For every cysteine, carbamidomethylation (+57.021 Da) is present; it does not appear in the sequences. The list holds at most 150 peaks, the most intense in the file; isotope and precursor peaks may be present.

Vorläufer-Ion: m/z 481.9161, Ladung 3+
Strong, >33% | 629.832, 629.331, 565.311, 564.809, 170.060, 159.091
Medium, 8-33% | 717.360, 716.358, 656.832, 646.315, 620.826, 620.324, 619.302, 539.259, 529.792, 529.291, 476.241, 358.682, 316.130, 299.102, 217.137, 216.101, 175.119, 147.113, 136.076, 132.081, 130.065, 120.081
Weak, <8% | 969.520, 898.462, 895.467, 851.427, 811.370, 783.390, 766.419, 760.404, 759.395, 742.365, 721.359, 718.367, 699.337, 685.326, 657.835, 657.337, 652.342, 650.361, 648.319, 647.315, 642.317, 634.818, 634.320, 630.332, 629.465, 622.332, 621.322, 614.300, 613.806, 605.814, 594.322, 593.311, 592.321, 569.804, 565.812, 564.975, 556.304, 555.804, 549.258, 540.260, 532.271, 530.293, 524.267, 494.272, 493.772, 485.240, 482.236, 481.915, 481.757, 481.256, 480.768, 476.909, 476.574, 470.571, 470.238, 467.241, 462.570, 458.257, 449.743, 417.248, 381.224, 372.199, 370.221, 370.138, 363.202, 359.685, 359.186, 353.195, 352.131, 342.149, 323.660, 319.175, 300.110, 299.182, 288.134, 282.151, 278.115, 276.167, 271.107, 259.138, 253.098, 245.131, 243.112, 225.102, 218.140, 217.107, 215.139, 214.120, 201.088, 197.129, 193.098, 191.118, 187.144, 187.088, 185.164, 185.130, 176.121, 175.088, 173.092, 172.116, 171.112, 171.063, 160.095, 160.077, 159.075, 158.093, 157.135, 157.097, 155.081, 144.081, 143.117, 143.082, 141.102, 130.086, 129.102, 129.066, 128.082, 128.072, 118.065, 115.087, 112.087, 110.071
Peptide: WEAAARLPGESTR
Estimated probability: 0.99
Other possibilities: -
Modifications: none; Formula: C62H98N20O20; Theoretical neutral mass: 1442.7266 Da; Precursor error: -0.1 ppm; Bonds covered: 11 of 12; Protein match: Epimerase family protein SDR39U1 (Sdr39u1, Q5M8N4); Position in protein: 139-151; Precursor neutral mass: 1442.726 Da
Peak labels:
R-NH3 immonium: 112.087
internal AA-CO: 115.087
internal AA: 143.082
internal PG: 155.081
y1-NH3+: 158.093
W immonium: 159.091
W immonium M+1: 160.095
internal EA-CO: 173.092
y1+: 175.119
y1+ M+1: 176.121
internal EA: 201.088
internal AAA: 214.120
y2-NH3+: 259.138
y2+: 276.167
a2+: 288.134
internal AAR: 299.182
b2+: 316.130
y6++: 323.660
y10+++: 353.195
y3+: 363.202
internal AAAR: 370.221
y8-NH3++: 449.743
y8++: 458.257
p-NH3+++: 476.241
p-NH3+++ M+1: 476.574
p-NH3+++ M+2: 476.909
p+++: 481.915
y9++: 493.772
y9++ M+1: 494.272
y10++: 529.291
y10++ M+1: 529.792
y10++ M+2: 530.293
b10-H2O++: 532.271
y5+: 549.258
y11-H2O++: 555.804
y11-H2O++ M+1: 556.304
y11++: 564.809
y11++ M+1: 565.311
y11++ M+2: 565.812
y12-H2O++: 620.324
y12-H2O++ M+1: 620.826
y12++: 629.331
y12++ M+1: 629.832
y12++ M+2: 630.332
y6+: 646.315
y6+ M+1: 647.315
y6+ M+2: 648.319
y7-NH3+: 742.365
y7+: 759.395
y7+ M+1: 760.404
y9-NH3+: 969.520

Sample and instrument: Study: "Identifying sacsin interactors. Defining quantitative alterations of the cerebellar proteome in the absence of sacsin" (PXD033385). Species listed for the study: Homo sapiens and Mus musculus. The sample: strain: C57BL/6; material: cerebellum; genotype: wild type; extract: whole tissue lysate (8 M urea); method: Orbitrap Exploris 480. The sample was digested using trypsin. Fragmentation technique: HCD.